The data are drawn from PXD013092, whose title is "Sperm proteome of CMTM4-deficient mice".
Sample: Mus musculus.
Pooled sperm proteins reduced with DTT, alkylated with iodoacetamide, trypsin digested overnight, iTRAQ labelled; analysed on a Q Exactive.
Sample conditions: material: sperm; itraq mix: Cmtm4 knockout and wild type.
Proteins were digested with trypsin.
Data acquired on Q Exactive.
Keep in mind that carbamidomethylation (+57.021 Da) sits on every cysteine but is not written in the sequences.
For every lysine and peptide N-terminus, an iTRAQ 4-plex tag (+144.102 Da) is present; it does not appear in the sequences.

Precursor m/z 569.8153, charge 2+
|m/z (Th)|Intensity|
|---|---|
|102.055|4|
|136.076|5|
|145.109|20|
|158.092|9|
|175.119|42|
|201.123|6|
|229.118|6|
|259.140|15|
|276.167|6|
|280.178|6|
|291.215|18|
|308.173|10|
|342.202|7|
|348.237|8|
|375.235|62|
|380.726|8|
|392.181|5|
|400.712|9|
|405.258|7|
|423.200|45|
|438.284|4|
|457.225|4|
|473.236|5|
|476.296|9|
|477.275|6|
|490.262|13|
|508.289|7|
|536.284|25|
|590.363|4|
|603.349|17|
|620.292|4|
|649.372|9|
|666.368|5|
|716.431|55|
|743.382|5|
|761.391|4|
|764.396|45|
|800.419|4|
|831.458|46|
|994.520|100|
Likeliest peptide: YDLLDVTR
Reliability: almost certain
Formula: C48[13C]3H83N12[15N]O16
Theoretical neutral mass: 1137.6152 Da
Precursor mass error: +0.8 ppm
Cleavages seen: 7 of 7
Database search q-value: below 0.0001
Source protein: Alpha-N-acetylglucosaminidase (Naglu, O88325)
Position in protein: 556-563
Precursor neutral mass: 1137.616 Da
Residues whose order the peaks leave open: none
Peak annotations: 136.076 = Y immonium; 145.109 = intact tag; 158.092 = y1-NH3; 175.119 = y1; 201.123 = VT internal; 229.118 = DL internal; 259.140 = y2-NH3; 276.167 = y2; 280.178 = a1; 308.173 = b1; 342.202 = DLL internal; 375.235 = y3; 423.200 = b2; 473.236 = y4-NH3; 490.262 = y4; 508.289 = a3; 536.284 = b3; 603.349 = y5; 649.372 = b4; 716.431 = y6; 764.396 = b5; 831.458 = y7